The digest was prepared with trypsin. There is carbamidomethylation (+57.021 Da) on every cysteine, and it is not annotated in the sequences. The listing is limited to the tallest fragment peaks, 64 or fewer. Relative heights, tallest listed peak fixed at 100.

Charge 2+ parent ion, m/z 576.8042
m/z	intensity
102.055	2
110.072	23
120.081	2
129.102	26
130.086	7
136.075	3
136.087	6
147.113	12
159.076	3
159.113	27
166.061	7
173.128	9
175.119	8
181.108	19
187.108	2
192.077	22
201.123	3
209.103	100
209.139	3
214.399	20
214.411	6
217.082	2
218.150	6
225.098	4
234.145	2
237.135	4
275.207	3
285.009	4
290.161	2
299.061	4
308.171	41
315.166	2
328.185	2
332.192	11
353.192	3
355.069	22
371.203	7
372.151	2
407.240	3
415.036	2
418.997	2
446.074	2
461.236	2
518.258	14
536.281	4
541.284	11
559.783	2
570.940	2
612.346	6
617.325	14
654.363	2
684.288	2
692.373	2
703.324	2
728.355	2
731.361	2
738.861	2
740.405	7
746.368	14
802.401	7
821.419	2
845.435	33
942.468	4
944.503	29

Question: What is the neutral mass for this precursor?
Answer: Evaluating 2 × (m/z − 1.00728) gives 1151.594 Da.

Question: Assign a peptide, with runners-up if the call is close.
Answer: AHVVEVGENAK
How sure: firm

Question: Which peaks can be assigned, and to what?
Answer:
102.055: imm E
110.072: imm H
129.102: y1-H2O
130.086: y1-NH3
147.113: y1
181.108: a2
201.123: y2-NH3
209.103: b2
209.139: int HV-CO
218.150: y2
237.135: int HV
290.161: b3-H2O
308.171: b3
315.166: y3-NH3
328.185: int VVE
332.192: y3
372.151: int GENA
407.240: b4
461.236: y4
518.258: y5
536.281: b5
541.284: y10++
617.325: y6
692.373: b7
728.355: y7-H2O
746.368: y7
821.419: b8
845.435: y8
944.503: y9

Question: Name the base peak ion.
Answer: The ion observed at m/z 209.103 is b2. It represents the first 2 residues (AH), charge 1+.

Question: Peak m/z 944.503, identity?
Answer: The identity of the m/z 944.503 peak is y9: the last 9 residues (VVEVGENAK), charge 1+.

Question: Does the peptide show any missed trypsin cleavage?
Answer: It has none.

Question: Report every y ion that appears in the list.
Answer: y1, y2, y3, y4, y5, y6, y7, y8, y9 and y10.